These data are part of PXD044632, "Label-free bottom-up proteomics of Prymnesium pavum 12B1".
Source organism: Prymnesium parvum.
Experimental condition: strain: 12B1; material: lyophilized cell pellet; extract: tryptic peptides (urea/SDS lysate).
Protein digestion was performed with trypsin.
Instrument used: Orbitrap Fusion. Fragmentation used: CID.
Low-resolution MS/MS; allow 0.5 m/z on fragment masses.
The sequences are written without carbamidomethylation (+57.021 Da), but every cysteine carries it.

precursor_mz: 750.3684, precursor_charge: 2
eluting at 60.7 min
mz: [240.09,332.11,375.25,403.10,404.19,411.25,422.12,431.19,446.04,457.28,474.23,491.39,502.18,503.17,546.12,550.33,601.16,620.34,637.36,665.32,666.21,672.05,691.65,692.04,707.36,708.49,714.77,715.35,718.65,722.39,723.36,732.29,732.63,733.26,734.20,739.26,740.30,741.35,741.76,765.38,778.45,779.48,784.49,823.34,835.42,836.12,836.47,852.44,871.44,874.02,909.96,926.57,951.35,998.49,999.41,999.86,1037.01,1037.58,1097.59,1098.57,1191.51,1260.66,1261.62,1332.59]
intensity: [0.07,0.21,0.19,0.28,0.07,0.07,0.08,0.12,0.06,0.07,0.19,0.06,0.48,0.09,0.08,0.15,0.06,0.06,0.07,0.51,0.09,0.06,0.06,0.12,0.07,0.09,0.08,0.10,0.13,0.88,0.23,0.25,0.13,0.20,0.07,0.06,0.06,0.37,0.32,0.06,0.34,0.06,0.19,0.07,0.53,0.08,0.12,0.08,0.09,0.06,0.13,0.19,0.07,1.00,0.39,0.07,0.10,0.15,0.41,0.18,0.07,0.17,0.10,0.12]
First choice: APAYVYIGDQSSTK - 0.99
Mods: none
Elemental formula: C67H102N16O23
Monoisotopic mass: 1498.7304 Da
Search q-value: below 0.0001
Stretches of unproven order: P2-A3, G8-D9, S11-K14
Explained peaks: {"y4": 422.12, "y5": 550.33, "y7": 722.39, "y8": 835.42, "y9": 998.49, "y10": 1097.59, "y11": 1260.66, "y13 2+": 715.35, "b3": 240.09, "b4": 403.10, "b5": 502.18, "b7": 778.45, "a4": 375.25, "a5": 474.23, "a6": 637.36, "y6 or b6": 665.32, "precursor-H2O 2+": 741.35, "b5 isotope": 503.17, "y7 isotope": 723.36, "b7 isotope": 779.48, "y9 isotope": 999.41, "y10 isotope": 1098.57, "y11 isotope": 1261.62}